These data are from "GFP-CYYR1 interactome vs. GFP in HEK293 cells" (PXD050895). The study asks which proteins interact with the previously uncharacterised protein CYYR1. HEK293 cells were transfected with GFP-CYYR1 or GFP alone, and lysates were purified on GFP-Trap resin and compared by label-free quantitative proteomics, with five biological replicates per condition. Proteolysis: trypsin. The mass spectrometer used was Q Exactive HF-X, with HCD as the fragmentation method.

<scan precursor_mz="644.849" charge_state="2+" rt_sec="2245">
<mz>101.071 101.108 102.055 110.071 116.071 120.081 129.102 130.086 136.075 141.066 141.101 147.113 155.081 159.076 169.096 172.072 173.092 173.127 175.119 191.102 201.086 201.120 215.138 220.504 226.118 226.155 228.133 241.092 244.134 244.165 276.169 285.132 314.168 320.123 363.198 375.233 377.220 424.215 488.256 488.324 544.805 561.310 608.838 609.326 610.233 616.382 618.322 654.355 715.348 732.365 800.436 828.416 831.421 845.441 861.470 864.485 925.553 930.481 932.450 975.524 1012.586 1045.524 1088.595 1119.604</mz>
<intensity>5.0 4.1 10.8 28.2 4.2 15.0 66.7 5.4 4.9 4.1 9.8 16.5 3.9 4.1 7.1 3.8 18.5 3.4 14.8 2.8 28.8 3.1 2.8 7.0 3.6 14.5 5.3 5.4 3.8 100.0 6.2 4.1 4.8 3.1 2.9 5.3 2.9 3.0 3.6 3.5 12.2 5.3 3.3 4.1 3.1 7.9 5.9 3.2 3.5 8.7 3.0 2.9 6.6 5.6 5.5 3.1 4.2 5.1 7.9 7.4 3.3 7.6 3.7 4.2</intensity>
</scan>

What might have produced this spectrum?
AELNGKDGFIPK (prob. 0.99)

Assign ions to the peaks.
- K immonium, 101.108
- E immonium, 102.055
- F immonium, 120.081
- y1-H2O, 129.102
- y1-NH3, 130.086
- y1, 147.113
- int(NG), 172.072
- a2, 173.092
- b2, 201.086
- y2-H2O, 226.155
- int(LN), 228.133
- y2, 244.165
- b3, 314.168
- int(DGF), 320.123
- y9^2, 488.256
- y10^2, 544.805
- y11^2, 609.326
- y8, 861.470
- b9, 932.450
- y9, 975.524
- b10, 1045.524
- y10, 1088.595

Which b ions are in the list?
b2, b3, b9 and b10.